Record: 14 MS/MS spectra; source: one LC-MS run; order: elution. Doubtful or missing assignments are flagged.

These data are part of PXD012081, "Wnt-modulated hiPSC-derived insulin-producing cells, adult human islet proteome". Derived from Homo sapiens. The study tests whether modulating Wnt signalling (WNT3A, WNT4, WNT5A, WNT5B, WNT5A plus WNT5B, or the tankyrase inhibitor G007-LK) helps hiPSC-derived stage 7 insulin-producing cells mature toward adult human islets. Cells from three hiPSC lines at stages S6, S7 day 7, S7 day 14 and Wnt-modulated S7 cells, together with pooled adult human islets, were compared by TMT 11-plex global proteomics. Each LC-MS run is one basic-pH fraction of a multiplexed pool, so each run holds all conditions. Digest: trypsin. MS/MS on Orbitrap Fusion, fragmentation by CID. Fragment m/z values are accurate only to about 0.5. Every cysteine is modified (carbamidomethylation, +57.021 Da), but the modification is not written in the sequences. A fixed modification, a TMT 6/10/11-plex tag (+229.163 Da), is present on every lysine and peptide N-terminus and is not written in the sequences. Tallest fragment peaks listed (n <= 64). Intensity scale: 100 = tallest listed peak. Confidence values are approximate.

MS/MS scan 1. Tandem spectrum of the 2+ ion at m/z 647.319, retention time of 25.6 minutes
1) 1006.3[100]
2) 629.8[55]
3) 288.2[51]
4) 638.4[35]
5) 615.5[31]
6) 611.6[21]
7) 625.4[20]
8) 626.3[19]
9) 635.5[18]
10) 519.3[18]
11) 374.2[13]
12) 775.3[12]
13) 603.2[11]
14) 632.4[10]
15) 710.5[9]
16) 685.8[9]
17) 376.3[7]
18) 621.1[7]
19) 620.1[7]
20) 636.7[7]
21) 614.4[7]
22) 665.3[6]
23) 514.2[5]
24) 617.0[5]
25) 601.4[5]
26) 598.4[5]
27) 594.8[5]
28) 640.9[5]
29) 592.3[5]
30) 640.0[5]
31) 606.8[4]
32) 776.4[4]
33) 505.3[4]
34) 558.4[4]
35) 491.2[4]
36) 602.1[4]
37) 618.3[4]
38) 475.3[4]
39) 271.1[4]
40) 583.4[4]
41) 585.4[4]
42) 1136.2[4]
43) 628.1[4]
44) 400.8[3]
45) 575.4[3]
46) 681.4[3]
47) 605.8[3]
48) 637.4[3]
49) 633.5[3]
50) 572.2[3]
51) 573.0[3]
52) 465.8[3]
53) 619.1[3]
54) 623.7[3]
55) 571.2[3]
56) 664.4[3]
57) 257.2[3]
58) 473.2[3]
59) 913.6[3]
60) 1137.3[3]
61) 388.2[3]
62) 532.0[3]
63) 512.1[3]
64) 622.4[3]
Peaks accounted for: 288.2 (y2 +LR), 775.3 (y7), 519.3 (b2 +CE), 1006.3 (b7), 271.1 (y2-NH3), 491.2 (a2), 638.4 (precursor-H2O^2), 776.4 (y7 13C)
Putative IDs:
1. CEPSSTDLR [favoured]

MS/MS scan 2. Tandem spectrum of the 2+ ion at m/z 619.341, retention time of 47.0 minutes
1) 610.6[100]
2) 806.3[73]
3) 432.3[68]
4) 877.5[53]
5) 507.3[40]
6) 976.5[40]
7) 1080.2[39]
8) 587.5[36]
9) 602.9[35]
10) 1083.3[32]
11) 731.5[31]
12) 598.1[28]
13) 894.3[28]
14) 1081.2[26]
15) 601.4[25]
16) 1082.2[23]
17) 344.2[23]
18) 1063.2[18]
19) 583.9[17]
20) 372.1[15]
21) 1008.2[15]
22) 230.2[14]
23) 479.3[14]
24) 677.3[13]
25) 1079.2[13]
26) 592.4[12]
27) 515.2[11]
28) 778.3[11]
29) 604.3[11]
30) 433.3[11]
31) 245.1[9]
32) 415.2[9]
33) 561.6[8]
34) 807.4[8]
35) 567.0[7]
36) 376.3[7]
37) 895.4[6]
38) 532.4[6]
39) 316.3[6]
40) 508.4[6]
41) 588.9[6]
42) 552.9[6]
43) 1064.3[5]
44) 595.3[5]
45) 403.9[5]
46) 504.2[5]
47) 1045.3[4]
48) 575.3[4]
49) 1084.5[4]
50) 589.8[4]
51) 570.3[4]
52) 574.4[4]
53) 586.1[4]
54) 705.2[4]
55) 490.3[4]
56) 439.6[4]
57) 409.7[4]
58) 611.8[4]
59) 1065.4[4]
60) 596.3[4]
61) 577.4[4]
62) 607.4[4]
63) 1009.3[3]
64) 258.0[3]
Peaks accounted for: 432.3 (y4), 731.5 (y7 +LGE), 894.3 (y8 +Y), 344.2 (b1 +N), 507.3 (b2 +Y), 677.3 (b4 +LG), 806.3 (b5 +E), 877.5 (b6 +A), 976.5 (b7 +V), 245.1 (y2-NH3), 415.2 (y4-NH3), 601.4 (y6-NH3), 490.3 (b2-NH3), 316.3 (a1), 479.3 (a2), 592.4 (a3), 610.6 (precursor-H2O^2), 433.3 (y4 13C), 508.4 (b2 13C), 807.4 (b5 13C), 895.4 (y8 13C)
Putative IDs:
1. NYLGEAVSR [secure]

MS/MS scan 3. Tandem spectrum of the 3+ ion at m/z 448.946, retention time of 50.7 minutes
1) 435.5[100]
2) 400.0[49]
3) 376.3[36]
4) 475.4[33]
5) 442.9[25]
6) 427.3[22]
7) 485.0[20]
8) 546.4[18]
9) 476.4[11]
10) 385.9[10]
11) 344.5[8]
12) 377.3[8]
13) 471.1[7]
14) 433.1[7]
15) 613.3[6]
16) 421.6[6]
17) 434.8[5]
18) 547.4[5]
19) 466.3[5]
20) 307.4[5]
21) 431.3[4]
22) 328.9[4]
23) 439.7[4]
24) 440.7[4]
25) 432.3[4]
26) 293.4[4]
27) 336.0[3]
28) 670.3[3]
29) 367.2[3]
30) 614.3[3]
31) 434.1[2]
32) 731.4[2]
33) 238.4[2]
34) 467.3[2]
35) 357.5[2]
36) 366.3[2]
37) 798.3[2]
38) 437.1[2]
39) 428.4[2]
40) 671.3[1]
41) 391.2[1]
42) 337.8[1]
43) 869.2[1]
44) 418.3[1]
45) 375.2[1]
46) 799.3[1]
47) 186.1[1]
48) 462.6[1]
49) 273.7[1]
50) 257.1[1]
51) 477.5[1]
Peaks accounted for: 376.3 (y1 +K), 475.4 (y2 +V), 546.4 (y3 +A), 731.4 (y5 +GQ), 439.7 (y6^2 +F), 367.2 (b1 +H), 466.3 (b2 +V), 613.3 (b3 +F), 307.4 (b3^2), 670.3 (b4 +G), 400.0 (b5^2 +Q), 435.5 (b6^2 +A), 485.0 (b7^2 +V), 442.9 (precursor-H2O^3), 377.3 (y1 13C), 467.3 (b2 13C), 476.4 (y2 13C), 547.4 (y3 13C), 614.3 (b3 13C), 671.3 (b4 13C)
Putative IDs:
1. HVFGQAVK as its M+1 isotope [probable]
2. CRRPAVK [outside chance]
The evidence is split between these peptides.

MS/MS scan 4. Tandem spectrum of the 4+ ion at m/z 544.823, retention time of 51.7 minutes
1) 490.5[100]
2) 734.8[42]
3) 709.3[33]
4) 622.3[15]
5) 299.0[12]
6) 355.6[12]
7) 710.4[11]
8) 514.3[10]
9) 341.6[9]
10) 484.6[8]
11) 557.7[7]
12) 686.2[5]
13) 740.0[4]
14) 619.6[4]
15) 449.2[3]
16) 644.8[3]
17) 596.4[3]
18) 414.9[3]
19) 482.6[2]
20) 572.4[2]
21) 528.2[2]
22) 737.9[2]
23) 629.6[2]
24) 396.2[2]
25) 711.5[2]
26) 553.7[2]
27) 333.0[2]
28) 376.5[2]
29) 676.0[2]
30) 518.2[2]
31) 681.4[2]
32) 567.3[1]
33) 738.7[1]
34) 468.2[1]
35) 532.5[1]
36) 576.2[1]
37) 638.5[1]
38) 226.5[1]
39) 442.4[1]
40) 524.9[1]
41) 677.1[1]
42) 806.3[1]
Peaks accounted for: 572.4 (y3 +PVK), 514.3 (y5^2 +PK), 557.7 (y6^2 +S), 622.3 (y7^2 +E), 686.2 (y8^2 +Q), 734.8 (y9^2 +P), 596.4 (b3 +DHN), 299.0 (b3^2), 709.3 (b4 +I), 355.6 (b4^2), 710.4 (b4 13C)
Putative IDs:
1. DHNIPQESPKPVK [secure]

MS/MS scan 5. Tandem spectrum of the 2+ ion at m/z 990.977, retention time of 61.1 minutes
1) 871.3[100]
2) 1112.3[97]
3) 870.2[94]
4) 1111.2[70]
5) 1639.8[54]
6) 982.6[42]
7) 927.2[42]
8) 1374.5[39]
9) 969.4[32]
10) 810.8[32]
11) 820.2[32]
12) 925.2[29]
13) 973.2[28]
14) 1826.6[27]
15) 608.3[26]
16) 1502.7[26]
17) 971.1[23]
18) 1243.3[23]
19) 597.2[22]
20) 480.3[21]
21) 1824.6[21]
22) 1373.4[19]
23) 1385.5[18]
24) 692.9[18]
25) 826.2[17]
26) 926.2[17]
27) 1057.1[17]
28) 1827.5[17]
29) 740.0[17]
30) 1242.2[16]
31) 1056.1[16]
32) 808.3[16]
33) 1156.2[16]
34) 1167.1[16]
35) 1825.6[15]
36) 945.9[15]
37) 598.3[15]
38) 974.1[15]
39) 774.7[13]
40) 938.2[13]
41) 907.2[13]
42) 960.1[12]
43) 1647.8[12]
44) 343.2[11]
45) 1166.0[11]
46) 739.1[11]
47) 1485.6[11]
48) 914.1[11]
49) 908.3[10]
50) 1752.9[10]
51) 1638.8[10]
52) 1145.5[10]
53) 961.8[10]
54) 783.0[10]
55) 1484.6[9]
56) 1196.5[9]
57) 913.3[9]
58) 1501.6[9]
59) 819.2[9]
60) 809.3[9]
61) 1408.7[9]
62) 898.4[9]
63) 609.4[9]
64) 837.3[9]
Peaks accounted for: 597.2 (y4), 783.0 (y6 +GE), 870.2 (y7 +S), 1056.1 (y9 +AD), 1242.2 (y11 +SV), 1373.4 (y12 +M), 1501.6 (y13 +Q), 1638.8 (y14 +H), 820.2 (y14^2), 343.2 (b1 +L), 480.3 (b2 +H), 608.3 (b3 +Q), 739.1 (b4 +M), 826.2 (b5 +S), 925.2 (b6 +V), 1111.2 (b8 +AD), 692.9 (b11^2 +SGE), 810.8 (y14-H2O^2), 808.3 (b5-H2O), 907.2 (b6-H2O), 609.4 (b3 13C), 926.2 (b6 13C)
Putative IDs:
1. LHQMSVADSGEYVCR [secure]

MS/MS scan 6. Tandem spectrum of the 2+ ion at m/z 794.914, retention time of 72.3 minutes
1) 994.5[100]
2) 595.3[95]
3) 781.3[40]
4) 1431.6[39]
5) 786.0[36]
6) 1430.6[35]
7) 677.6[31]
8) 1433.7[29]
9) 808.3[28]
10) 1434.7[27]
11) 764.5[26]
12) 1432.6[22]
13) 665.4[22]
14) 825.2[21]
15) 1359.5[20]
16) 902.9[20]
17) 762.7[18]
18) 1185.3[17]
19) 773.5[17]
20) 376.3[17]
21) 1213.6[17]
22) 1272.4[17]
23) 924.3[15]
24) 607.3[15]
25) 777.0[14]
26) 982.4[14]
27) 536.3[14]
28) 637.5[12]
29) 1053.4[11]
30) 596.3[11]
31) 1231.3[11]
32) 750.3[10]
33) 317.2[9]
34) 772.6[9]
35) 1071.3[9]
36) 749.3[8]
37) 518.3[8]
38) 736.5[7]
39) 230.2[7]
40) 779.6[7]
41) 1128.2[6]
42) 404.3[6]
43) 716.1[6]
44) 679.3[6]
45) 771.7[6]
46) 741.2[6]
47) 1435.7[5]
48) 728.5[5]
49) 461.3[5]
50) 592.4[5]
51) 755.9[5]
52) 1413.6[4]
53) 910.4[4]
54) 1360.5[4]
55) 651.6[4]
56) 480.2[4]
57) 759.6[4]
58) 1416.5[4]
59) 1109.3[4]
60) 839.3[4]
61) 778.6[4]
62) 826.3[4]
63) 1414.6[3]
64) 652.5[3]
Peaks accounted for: 376.3 (y1 +K), 592.4 (y3 +SE), 679.3 (y4 +S), 750.3 (y5 +A), 994.5 (y7 +PF), 317.2 (b1 +S), 480.2 (b2 +Y), 595.3 (b3 +D), 839.3 (b5 +PF), 910.4 (b6 +A), 1213.6 (b9 +SSE), 786.0 (precursor-H2O^2), 596.3 (b3 13C)
Putative IDs:
1. SYDPFASSEK [secure]

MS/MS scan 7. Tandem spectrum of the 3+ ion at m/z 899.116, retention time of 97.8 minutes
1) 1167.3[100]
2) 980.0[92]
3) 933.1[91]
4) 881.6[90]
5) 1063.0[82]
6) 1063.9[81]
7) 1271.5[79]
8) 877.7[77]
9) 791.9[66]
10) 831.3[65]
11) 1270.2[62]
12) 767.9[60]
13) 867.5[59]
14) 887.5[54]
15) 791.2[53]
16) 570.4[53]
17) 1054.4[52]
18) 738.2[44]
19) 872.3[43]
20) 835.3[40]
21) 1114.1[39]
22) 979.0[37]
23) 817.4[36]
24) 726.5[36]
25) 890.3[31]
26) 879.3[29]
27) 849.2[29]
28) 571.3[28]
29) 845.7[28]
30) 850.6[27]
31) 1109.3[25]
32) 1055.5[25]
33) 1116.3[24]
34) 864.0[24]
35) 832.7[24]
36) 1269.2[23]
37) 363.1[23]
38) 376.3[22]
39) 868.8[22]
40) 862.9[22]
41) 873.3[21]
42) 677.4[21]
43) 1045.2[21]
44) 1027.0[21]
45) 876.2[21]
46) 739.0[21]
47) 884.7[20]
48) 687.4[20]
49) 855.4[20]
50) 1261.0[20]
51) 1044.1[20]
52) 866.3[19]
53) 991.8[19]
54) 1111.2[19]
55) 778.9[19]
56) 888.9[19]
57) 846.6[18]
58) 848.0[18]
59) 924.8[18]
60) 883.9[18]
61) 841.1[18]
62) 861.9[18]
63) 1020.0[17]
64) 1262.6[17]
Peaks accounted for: 363.1 (y3 +TSR), 738.2 (y6 +EMD), 1114.1 (y9 +NFD), 867.5 (y12^2 +FKD), 933.1 (y13^2 +M), 831.3 (b3 +KED), 980.0 (b10^2), 1044.1 (b11^2 +E), 1167.3 (b13^2 +MD), 1261.0 (b15^2 +TS), 841.1 (b15^3), 1109.3 (b12^2 or b5)
Putative IDs:
1. KEDMFKDNFDEMDTSR [secure]

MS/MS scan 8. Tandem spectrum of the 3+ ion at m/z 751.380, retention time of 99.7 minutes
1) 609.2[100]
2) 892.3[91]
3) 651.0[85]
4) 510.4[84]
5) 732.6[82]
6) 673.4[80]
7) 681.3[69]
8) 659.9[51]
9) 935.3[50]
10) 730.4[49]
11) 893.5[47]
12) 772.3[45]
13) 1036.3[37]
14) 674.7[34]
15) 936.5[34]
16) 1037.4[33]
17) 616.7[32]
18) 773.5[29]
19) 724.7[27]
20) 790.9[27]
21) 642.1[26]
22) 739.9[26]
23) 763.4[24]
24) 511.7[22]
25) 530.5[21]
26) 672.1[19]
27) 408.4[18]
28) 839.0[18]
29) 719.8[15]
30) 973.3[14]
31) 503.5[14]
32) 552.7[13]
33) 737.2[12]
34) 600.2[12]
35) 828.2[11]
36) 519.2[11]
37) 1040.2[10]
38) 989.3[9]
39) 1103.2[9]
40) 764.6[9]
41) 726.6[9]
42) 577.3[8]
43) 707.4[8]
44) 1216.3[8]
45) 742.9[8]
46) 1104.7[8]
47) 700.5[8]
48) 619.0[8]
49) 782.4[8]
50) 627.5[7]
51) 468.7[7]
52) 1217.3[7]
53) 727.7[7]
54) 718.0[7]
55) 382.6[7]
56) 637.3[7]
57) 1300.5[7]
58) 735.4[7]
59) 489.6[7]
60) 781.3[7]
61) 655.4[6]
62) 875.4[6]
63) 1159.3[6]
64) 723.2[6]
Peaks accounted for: 510.4 (y4), 673.4 (y5 +Y), 772.3 (y6 +V), 935.3 (y7 +Y), 1036.3 (y8 +T), 519.2 (y8^2), 681.3 (y11^2 +PNL), 875.4 (y14^2 +IM[+15.9949]E), 503.5 (b3 +ASD), 763.4 (b5 +IM[+15.9949]), 892.3 (b6 +E), 552.7 (b8^2 +PN), 609.2 (b9^2 +L), 655.4 (y5-H2O), 781.3 (b12-H2O^2), 735.4 (a5), 989.3 (b15^2 or b7), 773.5 (y6 13C), 936.5 (y7 13C)
Putative IDs:
1. ASDIM[+15.9949]EPNLTYVYPHTR [secure]

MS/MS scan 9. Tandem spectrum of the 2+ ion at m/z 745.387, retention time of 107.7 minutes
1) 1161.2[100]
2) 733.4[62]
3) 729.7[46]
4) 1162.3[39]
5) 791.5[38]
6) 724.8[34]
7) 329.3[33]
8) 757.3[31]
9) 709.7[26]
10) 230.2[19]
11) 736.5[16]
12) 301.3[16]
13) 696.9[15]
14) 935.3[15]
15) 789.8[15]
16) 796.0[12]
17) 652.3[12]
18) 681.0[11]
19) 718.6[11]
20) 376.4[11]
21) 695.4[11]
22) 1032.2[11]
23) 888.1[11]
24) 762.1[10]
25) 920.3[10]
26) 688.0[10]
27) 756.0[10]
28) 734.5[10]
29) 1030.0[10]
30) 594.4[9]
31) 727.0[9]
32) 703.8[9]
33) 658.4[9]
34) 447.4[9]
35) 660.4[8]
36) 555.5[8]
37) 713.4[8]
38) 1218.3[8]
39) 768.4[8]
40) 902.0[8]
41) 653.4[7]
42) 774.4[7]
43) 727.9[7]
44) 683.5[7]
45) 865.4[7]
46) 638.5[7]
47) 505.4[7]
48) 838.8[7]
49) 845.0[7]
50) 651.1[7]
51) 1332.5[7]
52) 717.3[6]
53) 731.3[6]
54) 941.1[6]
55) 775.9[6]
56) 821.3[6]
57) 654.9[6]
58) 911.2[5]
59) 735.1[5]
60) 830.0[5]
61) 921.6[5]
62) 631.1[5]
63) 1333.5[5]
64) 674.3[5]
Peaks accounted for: 733.4 (y5), 935.3 (y7 +SD), 1161.2 (y9 +PE), 329.3 (b1 +V), 555.5 (b3 +PE), 757.3 (b5 +SD), 301.3 (a1), 736.5 (precursor-H2O^2), 734.5 (y5 13C), 1162.3 (y9 13C)
Putative IDs:
1. VPESDFQWPR [probable]

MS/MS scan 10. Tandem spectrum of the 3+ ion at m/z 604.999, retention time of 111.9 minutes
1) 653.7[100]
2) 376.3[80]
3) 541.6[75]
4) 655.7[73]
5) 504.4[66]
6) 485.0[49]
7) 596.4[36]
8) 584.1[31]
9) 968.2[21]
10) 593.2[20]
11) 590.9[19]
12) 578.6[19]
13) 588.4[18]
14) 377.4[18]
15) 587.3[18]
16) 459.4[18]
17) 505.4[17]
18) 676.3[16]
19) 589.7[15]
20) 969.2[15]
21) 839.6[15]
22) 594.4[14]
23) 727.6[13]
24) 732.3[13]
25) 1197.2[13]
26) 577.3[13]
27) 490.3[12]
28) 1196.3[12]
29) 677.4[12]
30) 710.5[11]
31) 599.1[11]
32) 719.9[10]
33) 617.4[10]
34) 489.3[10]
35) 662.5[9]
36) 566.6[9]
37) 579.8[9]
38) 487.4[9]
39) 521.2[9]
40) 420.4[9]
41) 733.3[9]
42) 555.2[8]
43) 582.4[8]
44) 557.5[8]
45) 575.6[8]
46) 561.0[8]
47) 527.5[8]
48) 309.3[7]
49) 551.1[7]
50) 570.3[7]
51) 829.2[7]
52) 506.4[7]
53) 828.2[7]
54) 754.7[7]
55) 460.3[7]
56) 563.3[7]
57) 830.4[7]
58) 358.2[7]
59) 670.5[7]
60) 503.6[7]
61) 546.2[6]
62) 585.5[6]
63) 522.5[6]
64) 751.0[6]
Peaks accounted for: 376.3 (y1 +K), 504.4 (y2 +Q), 617.4 (y3 +L), 309.3 (y3^2), 732.3 (y4 +D), 676.3 (b4), 839.6 (b5 +Y), 485.0 (b6^2 +E), 541.6 (b7^2 +I), 655.7 (b9^2 +DL), 358.2 (y1-H2O), 487.4 (y2-NH3), 710.5 (b10-H2O^2), 420.4 (b5^2 or a2), 377.4 (y1 13C), 505.4 (y2 13C)
Putative IDs:
1. AM[+15.9949]VEYEIDLQK [secure]

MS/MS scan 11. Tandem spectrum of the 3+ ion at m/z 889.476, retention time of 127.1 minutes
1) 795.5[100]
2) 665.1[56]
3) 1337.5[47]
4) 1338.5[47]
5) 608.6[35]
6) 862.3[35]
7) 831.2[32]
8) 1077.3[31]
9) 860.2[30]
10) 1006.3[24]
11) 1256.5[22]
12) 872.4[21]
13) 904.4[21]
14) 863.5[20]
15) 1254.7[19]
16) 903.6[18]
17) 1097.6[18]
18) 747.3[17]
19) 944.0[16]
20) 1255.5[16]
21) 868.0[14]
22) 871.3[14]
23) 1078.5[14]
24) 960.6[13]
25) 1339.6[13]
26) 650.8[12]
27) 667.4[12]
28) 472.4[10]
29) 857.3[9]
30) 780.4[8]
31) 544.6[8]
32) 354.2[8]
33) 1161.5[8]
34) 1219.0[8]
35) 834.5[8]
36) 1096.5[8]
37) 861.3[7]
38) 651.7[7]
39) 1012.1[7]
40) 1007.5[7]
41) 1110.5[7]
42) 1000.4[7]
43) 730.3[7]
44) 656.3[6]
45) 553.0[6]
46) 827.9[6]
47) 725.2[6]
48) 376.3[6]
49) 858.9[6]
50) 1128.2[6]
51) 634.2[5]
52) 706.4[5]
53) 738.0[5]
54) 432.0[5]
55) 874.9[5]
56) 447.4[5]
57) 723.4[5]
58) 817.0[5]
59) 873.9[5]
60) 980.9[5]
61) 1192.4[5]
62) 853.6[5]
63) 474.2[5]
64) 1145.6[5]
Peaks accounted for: 667.4 (y4), 780.4 (y5 +L), 1006.3 (y7 +PE), 1077.3 (y8 +A), 1192.4 (y9 +D), 904.4 (y12^2 +PCK), 960.6 (y13^2 +L), 1161.5 (y16^2 +ECL), 474.2 (b2 +DE), 634.2 (b3 +C), 747.3 (b4 +L), 860.2 (b5 +L), 738.0 (b8^2 +PCK), 795.5 (b9^2 +D), 831.2 (b10^2 +A), 944.0 (b12^2 +PE), 1000.4 (b13^2 +L), 1110.5 (b15^2 +GY), 861.3 (b5 13C), 1078.5 (y8 13C)
Putative IDs:
1. DECLLPCKDAPELGYAK [secure]

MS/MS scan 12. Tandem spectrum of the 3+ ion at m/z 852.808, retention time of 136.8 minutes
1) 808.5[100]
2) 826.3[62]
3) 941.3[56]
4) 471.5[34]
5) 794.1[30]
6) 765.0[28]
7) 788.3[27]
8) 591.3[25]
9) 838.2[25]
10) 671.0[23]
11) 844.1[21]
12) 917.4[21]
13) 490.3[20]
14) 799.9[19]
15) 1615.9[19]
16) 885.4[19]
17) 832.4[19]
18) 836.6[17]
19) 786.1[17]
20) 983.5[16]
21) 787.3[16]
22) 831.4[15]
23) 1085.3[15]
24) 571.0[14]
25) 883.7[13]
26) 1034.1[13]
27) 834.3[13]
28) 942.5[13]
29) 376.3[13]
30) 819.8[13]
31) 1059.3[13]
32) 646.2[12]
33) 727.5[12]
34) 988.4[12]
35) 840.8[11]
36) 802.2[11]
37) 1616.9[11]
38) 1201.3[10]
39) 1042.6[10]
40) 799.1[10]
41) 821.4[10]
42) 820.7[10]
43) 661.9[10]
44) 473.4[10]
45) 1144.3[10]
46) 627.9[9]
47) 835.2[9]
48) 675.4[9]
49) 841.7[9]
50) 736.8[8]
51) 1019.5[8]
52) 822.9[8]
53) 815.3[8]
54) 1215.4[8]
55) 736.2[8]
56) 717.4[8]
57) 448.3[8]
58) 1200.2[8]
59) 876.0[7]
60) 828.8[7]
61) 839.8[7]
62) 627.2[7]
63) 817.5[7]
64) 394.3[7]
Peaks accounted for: 376.3 (y1 +K), 490.3 (y2 +N), 591.3 (y3 +T), 394.3 (y5^2 +PV), 941.3 (y7 +PG), 471.5 (y7^2), 571.0 (b7^2), 627.2 (b8^2 +L), 671.0 (b9^2 +S), 736.2 (b10^2 +M), 765.0 (b11^2 +G), 1615.9 (b12 +S), 808.5 (b12^2), 1034.1 (b17^2), 826.3 (y6-H2O), 661.9 (b9-H2O^2), 727.5 (b10-H2O^2), 983.5 (b16^2 or a6), 942.5 (y7 13C), 1616.9 (b12 13C)
Putative IDs:
1. TRPWLQELSMGSPGPVTNK [secure]

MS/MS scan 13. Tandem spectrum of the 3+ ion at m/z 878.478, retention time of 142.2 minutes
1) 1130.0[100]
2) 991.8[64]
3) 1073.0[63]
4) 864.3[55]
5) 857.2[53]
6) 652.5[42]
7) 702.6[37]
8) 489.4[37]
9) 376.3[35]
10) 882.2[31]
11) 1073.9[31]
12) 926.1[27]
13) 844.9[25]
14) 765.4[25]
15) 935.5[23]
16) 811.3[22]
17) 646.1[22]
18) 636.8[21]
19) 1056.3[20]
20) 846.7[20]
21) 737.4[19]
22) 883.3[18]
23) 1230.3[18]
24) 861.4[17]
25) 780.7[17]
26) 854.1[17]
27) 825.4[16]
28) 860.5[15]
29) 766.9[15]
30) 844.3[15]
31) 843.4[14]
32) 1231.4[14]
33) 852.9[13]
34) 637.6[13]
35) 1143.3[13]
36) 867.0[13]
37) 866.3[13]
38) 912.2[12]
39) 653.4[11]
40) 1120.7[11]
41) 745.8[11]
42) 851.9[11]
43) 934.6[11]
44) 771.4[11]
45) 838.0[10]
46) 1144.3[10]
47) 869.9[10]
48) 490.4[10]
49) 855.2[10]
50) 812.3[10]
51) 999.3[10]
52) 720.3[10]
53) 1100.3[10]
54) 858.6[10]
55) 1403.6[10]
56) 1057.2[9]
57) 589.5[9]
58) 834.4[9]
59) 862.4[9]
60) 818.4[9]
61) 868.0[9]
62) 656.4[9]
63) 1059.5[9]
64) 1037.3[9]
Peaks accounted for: 376.3 (y1 +K), 489.4 (y2 +I), 652.5 (y3 +Y), 765.4 (y4 +L), 999.3 (y6 +SM[+15.9949]), 1056.3 (y7 +G), 1143.3 (y8 +S), 811.3 (b5), 882.2 (b6 +A), 589.5 (b9^2 +PPT), 646.1 (b10^2 +I), 1403.6 (b11 +I), 702.6 (b11^2), 745.8 (b12^2 +S), 861.4 (b15^2 +SGS), 991.8 (b17^2 +M[+15.9949]L), 1073.0 (b18^2 +Y), 1130.0 (b19^2 +I), 864.3 (b6-H2O), 1059.5 (b8-NH3), 636.8 (b10-H2O^2), 1120.7 (b19-H2O^2), 912.2 (y15^2 or y5), 653.4 (y3 13C), 812.3 (b5 13C), 883.3 (b6 13C), 1057.2 (y7 13C), 1144.3 (y8 13C)
Putative IDs:
1. HCGNIAPPTIISSGSM[+15.9949]LYIK [secure]

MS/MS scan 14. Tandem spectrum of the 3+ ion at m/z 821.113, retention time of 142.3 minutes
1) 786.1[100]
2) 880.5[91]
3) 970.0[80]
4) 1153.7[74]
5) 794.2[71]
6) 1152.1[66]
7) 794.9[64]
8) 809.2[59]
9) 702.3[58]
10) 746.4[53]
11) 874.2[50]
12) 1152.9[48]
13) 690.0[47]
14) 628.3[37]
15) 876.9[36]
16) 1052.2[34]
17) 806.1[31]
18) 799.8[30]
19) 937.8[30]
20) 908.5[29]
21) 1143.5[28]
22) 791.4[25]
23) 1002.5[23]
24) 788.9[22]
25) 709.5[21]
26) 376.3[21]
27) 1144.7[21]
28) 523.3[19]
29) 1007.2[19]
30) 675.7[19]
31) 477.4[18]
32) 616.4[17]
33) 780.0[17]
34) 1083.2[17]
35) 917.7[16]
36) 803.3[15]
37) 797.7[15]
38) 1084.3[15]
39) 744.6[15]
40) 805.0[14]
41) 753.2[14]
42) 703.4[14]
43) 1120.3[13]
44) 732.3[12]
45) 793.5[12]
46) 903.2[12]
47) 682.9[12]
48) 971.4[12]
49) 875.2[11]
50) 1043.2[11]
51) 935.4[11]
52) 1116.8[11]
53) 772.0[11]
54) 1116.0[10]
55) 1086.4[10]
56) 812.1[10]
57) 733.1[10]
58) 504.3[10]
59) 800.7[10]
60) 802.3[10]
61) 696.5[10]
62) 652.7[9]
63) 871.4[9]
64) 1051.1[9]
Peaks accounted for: 376.3 (y1 +K), 523.3 (y2 +F), 709.5 (y4 +GE), 794.2 (y9^2), 880.5 (y11^2 +GD), 1002.5 (y13^2 +ED), 1052.2 (y14^2 +V), 702.3 (b4), 874.2 (b6 +GD), 690.0 (b8^2 +KF), 746.4 (b9^2 +I), 876.9 (b11^2 +FN), 970.0 (b13^2 +GE), 703.4 (b4 13C), 875.2 (b6 13C)
Putative IDs:
1. EVEDGDKFIFNGEFK [secure]